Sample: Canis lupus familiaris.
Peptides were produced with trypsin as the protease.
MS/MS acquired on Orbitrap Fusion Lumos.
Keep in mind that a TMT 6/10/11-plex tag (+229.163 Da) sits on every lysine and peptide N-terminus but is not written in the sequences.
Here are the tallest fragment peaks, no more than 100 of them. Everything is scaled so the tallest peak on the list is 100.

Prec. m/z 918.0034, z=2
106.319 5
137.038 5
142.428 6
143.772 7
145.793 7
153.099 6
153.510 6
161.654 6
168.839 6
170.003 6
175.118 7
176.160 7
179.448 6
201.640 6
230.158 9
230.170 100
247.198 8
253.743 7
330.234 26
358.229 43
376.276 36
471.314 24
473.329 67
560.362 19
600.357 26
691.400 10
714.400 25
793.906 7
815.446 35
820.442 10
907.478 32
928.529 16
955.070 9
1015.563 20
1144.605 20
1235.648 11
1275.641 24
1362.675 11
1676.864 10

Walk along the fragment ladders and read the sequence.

For the precursor at m/z 918.0034 in charge state 2+, the neutral mass is 1833.992 Da.

The y series is read from the C-terminus and starts from water plus a proton (19.018):
y1 376.276: +357.258 = K(+229.16)
y2 473.329: +97.053 = P
y3 560.362: +87.033 = S
y4 691.400: +131.038 = M
y5 820.442: +129.042 = E
y6 907.478: +87.036 = S
y 1235.648: +328.170 = a gap (residues unknown)
From the end of the y ladder to the whole peptide (MH+): 599.35 = a gap (residues unknown)

Starting from a proton (1.007), the b series reads from the N-terminus:
b1 358.229: +357.222 = Q with the terminal +229.16
b2 471.314: +113.085 = L/I
b3 600.357: +129.043 = E
b4 714.400: +114.043 = N
b5 815.446: +101.046 = T
b6 928.529: +113.083 = L/I
b7 1015.563: +87.034 = S
b8 1144.605: +129.042 = E
b9 1275.641: +131.036 = M
b10 1362.675: +87.034 = S
What is left from the last b ion to MH+ less water: 454.31 = a gap, perhaps K(+229.16) + P

Record: peptide QLENTISEMSPK, matched; mass 1833.991 Da, calculated. The mass differences alone cannot distinguish L from I.

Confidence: very high
Ions assigned: {"230.170": "tag ion", "330.234": "a1", "358.229": "b1", "376.276": "y1", "471.314": "b2", "473.329": "y2", "560.362": "y3", "600.357": "b3", "691.400": "y4", "714.400": "b4", "815.446": "b5", "820.442": "y5", "907.478": "y6", "928.529": "b6", "1015.563": "b7", "1144.605": "b8", "1235.648": "y9", "1275.641": "b9", "1362.675": "b10"}